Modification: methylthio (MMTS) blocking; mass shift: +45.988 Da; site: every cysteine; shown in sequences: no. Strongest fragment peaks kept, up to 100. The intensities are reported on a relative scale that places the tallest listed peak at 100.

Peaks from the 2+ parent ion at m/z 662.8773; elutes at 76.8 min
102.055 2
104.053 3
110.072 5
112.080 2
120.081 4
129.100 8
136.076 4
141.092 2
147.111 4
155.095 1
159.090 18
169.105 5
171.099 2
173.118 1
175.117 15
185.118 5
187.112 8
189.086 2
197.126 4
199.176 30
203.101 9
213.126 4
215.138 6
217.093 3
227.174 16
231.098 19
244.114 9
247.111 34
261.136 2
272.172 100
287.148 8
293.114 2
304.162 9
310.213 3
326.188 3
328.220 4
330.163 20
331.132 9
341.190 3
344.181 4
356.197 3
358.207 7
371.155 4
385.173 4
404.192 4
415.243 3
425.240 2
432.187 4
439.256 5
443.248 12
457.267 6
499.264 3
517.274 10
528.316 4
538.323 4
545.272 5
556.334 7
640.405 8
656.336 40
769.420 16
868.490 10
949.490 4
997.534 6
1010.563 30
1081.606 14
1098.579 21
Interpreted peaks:
y1 175.117
y2 272.172
y6 656.336
y7 769.420
y8 868.490
y9 997.534
y9^2+ 499.264
y10 1098.579
b2 227.174
b3 328.220
b4 457.267
b5 556.334
b3-H2O 310.213
b4-H2O 439.256
b5-H2O 538.323
internal TE-CO 203.101
internal IT 215.138
internal TE 231.098
internal ITE 344.181
internal PATD 385.173
internal ITEV 443.248
immonium E 102.055
Rank 1: IITEVIPATDPR, secure, 99%
Modifications: none
Chemical formula: C59H101N15O19
Calculated mass: 1323.7398 Da
Error: +0.2 ppm
Intensity explained: 50%
Bond coverage: 7 of 11
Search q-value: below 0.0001
Organism: Gallus gallus
Precursor neutral mass: 1323.740 Da
Residues the ladder does not order: P7-D10

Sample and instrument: Organism(s): Gallus gallus. Protease: trypsin. Instrument: Q Exactive.